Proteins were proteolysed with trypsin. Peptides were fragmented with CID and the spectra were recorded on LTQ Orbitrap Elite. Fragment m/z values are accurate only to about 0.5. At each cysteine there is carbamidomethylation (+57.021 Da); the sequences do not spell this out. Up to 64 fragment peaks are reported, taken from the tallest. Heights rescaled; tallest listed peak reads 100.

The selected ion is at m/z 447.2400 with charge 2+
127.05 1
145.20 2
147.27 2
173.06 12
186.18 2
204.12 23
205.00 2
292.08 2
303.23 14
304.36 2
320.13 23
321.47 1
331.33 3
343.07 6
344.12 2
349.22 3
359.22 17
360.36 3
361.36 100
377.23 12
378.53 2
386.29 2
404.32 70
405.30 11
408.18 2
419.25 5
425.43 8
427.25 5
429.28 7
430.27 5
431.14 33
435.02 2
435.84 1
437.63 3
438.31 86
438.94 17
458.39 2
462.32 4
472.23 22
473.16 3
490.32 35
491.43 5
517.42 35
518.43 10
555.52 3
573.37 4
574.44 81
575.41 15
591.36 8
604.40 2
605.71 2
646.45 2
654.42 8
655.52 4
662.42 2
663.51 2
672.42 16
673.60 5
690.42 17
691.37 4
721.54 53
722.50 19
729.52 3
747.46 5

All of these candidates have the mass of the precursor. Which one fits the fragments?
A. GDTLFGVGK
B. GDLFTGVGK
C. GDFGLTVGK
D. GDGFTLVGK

The answer is C, GDFGLTVGK. For the b and y ions, the match counts are 10 for A, 11 for B, 15 for C and 11 for D.

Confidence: confident
Labelled peaks: y2 204.12; y3 303.23; y4 404.32; y5 517.42; y6 574.44; y7 721.54; y7++ 361.36; b2 173.06; b3 320.13; b4 377.23; b5 490.32; b6 591.36; b7 690.42; b8 747.46; y2-H2O 186.18; y4-H2O 386.29; b4-H2O 359.22; b5-H2O 472.23; b6-H2O 573.37; b7-H2O 672.42; b8-H2O 729.52; a2 145.20; a4 349.22; a5 462.32; parent-H2O++ 438.31; b4-H2O 13C 360.36; y4 13C 405.30; b5-H2O 13C 473.16; b5 13C 491.43; y5 13C 518.43; y6 13C 575.41; b7-H2O 13C 673.60; b7 13C 691.37; y7 13C 722.50